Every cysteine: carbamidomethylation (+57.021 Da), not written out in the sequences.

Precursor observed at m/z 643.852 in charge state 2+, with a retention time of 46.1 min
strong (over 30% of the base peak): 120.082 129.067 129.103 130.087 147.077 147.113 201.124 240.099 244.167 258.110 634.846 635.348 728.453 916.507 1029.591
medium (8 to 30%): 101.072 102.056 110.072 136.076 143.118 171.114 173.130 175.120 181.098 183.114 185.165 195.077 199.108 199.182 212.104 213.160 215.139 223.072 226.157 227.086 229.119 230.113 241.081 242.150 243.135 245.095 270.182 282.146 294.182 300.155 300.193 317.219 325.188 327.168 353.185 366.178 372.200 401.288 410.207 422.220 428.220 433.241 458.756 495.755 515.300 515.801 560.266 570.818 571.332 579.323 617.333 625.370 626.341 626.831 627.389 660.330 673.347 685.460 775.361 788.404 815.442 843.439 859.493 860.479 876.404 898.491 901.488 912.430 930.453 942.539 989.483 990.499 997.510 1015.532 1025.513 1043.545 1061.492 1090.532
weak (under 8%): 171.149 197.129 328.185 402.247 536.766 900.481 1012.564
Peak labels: y1 147.113, y2 244.167, y5 627.389, y6 728.453, y7 859.493, y8 916.507, y8^2 458.756, y9 1029.591, y9^2 515.300, y10^2 579.323, b2 258.110, b4 428.220, b8 930.453, b9 1043.545, y1-H2O 129.103, y1-NH3 130.087, y2-H2O 226.157, y8-H2O 898.491, y9-NH3 1012.564, y10-NH3^2 570.818, b2-H2O 240.099, b2-NH3 241.081, b3-H2O 353.185, b4-H2O 410.207, b8-H2O 912.430, b9-H2O 1025.513, a1 102.056, a2 230.113, parent-H2O^2 634.846, parent-NH3^2 635.348, int(LG-CO) 143.118, int(LG) 171.114, int(QL) 242.150, int(TNR) 372.200, imm(Q) 101.072, y9^2 13C 515.801
Best hit: EQLGMTNRLPK
Confidence: 99%
Modifications: none
Chemical formula: C54H95N17O17S
Monoisotopic mass: 1285.6813 Da
Bonds covered: 9 of 10
Organism: Homo sapiens
Order not fixed by the main ion series: N7-R8

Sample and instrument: Taxon: Homo sapiens. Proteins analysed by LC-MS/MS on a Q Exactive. Sample details: method: Q Exactive, LC-MS/MS. Digested with trypsin. Fragmentation technique: HCD.